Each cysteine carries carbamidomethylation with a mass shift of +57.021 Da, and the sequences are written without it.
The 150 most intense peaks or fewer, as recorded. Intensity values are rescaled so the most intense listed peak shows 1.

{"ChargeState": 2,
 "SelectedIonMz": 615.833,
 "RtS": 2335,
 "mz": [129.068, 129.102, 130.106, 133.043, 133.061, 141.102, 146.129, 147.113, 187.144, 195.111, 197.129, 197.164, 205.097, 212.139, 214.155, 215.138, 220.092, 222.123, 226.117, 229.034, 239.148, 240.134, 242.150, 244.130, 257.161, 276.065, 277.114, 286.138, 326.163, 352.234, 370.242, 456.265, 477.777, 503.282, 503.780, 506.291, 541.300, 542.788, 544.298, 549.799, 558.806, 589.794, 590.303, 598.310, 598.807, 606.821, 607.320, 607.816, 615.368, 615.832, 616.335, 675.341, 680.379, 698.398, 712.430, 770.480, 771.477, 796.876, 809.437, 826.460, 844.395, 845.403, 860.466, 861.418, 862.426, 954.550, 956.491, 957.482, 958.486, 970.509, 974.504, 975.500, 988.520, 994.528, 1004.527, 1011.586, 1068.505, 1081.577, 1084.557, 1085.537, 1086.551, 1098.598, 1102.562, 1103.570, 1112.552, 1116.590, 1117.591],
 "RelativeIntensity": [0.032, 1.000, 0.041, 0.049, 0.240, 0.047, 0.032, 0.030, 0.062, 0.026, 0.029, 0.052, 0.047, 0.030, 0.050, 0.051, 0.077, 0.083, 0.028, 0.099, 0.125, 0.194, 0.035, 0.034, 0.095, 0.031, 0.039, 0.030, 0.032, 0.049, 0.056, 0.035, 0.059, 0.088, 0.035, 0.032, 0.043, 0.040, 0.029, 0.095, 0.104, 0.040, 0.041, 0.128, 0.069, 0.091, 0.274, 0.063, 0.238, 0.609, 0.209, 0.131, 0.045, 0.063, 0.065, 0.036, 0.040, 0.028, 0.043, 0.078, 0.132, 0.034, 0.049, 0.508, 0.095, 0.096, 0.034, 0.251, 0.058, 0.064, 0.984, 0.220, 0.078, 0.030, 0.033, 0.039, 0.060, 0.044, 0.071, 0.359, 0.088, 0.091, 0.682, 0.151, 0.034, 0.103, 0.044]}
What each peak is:
m/z 133.061: y1 +N
m/z 220.092: y2 +S
m/z 277.114: y3 +G
m/z 675.341: y6 +RIE
m/z 861.418: y7 +W
m/z 974.504: y8 +I
m/z 1102.562: y9 +Q
m/z 257.161: b2 +KQ
m/z 370.242: b3 +I
m/z 712.430: b5 +WR
m/z 954.550: b7 +IE
m/z 477.777: b7(2+)
m/z 1011.586: b8 +G
m/z 506.291: b8(2+)
m/z 1098.598: b9 +S
m/z 549.799: b9(2+)
m/z 844.395: y7-17
m/z 956.491: y8-18
m/z 957.482: y8-17
m/z 1084.557: y9-18
m/z 1085.537: y9-17
m/z 542.788: y9-18(2+)
m/z 239.148: b2-18
m/z 240.134: b2-17
m/z 352.234: b3-18
m/z 994.528: b8-17
m/z 1081.577: b9-17
m/z 541.300: b9-17(2+)
m/z 606.821: precursor-18(2+)
m/z 607.320: precursor-17(2+)
m/z 615.832: precursor(2+)
m/z 214.155: internal-QI-28
m/z 242.150: internal-QI
m/z 607.816: precursor-17(2+) 13C
m/z 616.335: precursor(2+) 13C
m/z 845.403: y7-17 13C
m/z 862.426: y7 13C
m/z 958.486: y8-17 13C
m/z 975.500: y8 13C
m/z 1103.570: y9 13C
Rank 1: KQIWRIEGSN
Probability: 0.99
Next best: -
Molecular formula: C54H87N17O16 | Share of listed intensity explained: 65% | Bond coverage: 8 of 9 | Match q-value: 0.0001 | Protein's organism: Homo sapiens

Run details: The material is from Homo sapiens. Sample conditions: material: frontal cortex; clinical group: Alzheimer's disease. Digest: Lys-N. MS instrument: Orbitrap Eclipse | fragmentation: HCD.